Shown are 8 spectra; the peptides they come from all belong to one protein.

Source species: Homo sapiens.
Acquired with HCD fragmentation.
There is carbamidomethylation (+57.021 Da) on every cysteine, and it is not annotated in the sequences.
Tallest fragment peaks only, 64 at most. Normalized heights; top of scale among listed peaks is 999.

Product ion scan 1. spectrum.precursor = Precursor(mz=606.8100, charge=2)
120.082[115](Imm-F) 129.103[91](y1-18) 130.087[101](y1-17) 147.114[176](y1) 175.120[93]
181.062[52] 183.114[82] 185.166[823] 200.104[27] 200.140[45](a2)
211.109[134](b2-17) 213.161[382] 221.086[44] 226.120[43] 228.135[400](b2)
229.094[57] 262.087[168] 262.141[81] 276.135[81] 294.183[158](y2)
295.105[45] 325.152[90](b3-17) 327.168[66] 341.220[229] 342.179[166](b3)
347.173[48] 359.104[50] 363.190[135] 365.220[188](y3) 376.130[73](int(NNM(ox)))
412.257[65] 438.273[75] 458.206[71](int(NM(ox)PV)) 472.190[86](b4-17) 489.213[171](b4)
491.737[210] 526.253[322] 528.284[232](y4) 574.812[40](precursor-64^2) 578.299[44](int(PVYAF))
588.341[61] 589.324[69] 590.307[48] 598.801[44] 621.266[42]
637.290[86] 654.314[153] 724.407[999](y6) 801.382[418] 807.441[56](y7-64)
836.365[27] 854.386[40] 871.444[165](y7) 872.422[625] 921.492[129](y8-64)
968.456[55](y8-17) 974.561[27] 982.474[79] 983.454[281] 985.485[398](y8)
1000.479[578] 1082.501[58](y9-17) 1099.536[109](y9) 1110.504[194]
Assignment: INNM(ox)PVYAFK
Reliability: firm

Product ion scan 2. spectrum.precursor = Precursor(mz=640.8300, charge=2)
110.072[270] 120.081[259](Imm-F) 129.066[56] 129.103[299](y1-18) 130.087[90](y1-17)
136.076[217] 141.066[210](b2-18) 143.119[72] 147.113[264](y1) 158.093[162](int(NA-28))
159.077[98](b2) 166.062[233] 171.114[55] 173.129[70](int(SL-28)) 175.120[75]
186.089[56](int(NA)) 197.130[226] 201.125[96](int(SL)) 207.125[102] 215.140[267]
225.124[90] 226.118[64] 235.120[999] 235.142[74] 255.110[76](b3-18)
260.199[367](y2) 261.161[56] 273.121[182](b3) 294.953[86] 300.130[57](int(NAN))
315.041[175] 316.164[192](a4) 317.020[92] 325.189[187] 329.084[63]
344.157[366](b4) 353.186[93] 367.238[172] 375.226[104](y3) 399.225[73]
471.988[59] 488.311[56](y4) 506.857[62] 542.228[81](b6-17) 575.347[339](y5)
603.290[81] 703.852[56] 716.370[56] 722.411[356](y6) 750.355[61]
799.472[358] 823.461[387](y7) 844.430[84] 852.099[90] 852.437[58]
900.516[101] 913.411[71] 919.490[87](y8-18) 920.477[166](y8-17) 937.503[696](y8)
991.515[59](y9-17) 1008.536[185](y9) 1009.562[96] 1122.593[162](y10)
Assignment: GTNANTFSLDLK
Reliability: firm

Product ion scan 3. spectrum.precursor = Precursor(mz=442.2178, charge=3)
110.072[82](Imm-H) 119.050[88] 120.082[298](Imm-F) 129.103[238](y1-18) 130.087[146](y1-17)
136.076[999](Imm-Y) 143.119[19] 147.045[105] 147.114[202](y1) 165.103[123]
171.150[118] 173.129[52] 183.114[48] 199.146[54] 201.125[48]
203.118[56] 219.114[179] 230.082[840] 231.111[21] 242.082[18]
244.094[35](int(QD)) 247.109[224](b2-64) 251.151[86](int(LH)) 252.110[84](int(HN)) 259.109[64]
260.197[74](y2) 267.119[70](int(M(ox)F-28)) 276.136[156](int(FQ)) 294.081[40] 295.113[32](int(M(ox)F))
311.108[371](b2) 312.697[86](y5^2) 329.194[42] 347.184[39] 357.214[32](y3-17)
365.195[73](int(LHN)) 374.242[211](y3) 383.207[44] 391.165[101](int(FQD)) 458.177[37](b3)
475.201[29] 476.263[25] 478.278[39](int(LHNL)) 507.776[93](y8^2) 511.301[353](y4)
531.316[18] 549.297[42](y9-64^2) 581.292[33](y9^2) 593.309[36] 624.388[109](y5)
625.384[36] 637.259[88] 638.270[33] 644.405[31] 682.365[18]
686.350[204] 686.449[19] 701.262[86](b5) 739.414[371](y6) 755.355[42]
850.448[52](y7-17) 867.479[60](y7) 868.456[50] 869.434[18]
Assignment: YM(ox)FQDLHNLK
Reliability: firm

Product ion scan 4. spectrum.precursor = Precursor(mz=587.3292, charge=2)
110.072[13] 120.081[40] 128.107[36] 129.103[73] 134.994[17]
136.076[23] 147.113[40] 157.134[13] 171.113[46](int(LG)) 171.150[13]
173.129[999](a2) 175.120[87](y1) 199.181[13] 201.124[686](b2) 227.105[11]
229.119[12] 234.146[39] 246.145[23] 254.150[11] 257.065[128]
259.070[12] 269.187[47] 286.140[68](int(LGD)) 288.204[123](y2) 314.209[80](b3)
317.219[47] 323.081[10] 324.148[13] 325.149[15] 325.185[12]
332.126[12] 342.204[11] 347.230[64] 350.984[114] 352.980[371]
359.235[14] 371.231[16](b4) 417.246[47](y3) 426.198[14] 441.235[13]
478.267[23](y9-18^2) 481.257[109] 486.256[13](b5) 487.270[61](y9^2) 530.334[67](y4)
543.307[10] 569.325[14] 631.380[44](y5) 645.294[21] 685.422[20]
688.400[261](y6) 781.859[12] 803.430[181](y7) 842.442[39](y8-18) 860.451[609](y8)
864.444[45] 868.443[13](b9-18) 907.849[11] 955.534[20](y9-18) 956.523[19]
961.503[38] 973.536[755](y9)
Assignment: TVLGDGTLEIR
Reliability: firm

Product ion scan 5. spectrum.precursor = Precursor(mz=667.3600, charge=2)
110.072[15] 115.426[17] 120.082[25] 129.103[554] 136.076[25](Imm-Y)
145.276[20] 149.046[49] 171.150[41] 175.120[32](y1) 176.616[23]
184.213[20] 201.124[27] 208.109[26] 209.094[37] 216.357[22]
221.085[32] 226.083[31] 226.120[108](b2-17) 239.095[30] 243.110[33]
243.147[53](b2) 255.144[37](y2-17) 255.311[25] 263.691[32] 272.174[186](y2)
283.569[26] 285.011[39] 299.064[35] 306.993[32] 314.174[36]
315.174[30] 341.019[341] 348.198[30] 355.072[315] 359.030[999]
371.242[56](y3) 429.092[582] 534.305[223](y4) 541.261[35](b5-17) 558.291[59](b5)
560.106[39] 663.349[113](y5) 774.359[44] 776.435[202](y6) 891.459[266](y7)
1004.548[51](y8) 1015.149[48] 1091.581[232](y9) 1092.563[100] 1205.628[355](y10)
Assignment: KNSIDLEYVPR
Reliability: firm

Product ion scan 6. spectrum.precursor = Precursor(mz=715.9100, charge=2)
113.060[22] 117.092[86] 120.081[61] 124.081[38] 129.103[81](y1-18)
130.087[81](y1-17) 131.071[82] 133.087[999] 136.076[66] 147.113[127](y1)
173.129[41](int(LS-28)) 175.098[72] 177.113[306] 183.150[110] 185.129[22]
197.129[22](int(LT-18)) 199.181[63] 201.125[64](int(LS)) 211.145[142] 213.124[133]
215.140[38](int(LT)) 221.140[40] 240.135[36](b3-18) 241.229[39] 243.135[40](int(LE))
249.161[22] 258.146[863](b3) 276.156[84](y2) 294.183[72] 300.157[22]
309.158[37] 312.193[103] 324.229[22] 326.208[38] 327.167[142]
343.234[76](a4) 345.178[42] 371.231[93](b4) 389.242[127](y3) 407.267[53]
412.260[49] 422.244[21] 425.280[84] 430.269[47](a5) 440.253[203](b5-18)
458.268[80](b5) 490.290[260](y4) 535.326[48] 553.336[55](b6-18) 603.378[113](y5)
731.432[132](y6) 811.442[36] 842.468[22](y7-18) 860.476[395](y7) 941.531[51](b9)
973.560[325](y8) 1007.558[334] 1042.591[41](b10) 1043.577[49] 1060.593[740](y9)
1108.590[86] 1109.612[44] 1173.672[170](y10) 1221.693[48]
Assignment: SGLLSLEQLTLEK
Reliability: firm

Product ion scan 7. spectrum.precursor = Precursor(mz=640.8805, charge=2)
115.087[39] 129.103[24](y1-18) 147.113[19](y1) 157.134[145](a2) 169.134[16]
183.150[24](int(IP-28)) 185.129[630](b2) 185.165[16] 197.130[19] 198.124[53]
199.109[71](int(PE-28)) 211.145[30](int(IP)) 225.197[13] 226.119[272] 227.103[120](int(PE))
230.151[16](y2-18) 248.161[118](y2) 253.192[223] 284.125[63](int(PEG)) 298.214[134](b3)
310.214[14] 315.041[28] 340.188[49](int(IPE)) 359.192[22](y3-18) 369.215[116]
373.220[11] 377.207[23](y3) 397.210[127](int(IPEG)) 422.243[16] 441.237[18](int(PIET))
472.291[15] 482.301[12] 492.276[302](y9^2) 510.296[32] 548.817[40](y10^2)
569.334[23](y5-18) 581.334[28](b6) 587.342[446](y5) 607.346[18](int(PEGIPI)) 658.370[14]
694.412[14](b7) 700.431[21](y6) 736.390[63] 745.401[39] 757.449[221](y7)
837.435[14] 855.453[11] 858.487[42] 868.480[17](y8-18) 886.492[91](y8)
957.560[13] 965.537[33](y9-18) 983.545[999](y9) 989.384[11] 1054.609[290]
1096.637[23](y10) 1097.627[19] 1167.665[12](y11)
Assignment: IAIPEGIPIETK
Reliability: firm

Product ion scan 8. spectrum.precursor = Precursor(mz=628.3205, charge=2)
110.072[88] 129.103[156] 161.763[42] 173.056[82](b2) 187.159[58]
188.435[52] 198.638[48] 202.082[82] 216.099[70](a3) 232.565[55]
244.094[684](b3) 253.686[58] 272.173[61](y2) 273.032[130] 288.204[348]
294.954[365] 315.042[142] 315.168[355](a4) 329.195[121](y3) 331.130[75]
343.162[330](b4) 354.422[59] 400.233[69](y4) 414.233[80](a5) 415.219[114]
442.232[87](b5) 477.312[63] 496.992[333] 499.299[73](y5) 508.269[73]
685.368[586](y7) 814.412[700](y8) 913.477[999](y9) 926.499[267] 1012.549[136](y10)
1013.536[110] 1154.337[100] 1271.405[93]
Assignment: N(deam)GAVVEGEVAGPR
Reliability: firm

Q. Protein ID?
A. Leucine-rich repeat and immunoglobulin-like domain-containing nogo receptor-interacting protein 2 (LINGO2, Q7L985).

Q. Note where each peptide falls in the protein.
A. IAIPEGIPIETK (49-60), YMFQDLHNLK (147-156), SGLLSLEQLTLEK (174-186), INNMPVYAFK (213-222), TVLGDGTLEIR (461-471), GTNANTFSLDLK (528-539), KNSIDLEYVPR (574-584), NGAVVEGEVAGPR (587-599).

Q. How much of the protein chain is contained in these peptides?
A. They cover 92 of 606 residues (15%).